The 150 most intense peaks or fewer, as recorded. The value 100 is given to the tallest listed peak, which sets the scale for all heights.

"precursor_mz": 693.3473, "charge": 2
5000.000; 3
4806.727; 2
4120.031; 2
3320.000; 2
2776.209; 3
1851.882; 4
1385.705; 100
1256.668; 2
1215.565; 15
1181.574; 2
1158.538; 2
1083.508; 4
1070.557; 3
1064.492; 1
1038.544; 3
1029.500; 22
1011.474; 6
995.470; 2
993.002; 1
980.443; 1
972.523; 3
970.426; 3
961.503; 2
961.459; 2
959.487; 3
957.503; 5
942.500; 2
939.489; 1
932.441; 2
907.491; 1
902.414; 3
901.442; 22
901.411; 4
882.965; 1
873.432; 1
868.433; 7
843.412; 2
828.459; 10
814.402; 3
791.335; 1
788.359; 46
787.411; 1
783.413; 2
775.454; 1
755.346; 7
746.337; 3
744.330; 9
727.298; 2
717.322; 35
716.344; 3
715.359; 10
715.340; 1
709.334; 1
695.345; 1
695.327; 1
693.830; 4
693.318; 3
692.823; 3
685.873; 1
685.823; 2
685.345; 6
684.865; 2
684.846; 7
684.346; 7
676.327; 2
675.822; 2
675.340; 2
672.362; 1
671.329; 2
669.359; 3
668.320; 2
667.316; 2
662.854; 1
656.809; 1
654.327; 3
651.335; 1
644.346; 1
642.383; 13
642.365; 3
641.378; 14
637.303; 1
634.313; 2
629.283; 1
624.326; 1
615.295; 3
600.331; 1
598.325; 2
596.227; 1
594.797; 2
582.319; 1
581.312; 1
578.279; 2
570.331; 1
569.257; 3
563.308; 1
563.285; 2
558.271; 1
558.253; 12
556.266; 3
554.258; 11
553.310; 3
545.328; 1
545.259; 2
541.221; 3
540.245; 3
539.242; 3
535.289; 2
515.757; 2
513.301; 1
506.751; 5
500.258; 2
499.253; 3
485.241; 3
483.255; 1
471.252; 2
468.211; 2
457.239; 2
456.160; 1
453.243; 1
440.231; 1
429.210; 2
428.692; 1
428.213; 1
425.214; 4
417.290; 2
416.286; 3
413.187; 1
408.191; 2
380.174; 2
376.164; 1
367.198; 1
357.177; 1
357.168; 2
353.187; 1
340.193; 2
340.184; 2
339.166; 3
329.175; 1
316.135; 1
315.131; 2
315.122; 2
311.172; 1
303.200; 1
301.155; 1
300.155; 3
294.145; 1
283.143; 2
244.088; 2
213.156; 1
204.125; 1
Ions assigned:
y3 +YSR	425.21
y4 +E	554.26
y5 +Y	717.32
y6 +A	788.36
y7 +L	901.44
y8 +Q	1029.50
y9 +E	1158.54
y10 +G	1215.57
b4	357.18
b5 +Q	485.24
b6 +L	598.33
b7 +A	669.36
b9 +YE	961.46
y3-NH3	408.19
b4-H2O	339.17
b5-NH3	468.21
b8-H2O	814.40
a5	457.24
int(IGE)	300.16
int(GEQ)	315.13
int(IGEQ)	428.21
int(IGE) isotope	301.16
int(GEQ) isotope	316.14
ID: GIGEQLAYEYSR (prob. 90%)
Mods: none; Elemental formula: C61H92N16O21; Error: +12.8 ppm; Share of listed intensity explained: 30%; Bond coverage: 8 of 11; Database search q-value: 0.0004; Measured neutral mass: 1384.680 Da; Order not shown by the fragments: G1-I2, Y10-R12

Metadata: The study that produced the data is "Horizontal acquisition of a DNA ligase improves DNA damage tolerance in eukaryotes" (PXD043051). Taxon: Adineta vaga. Recorded for this sample: material: whole animal soluble protein extract. Proteins were proteolysed with trypsin. The measurements were made on timsTOF Pro.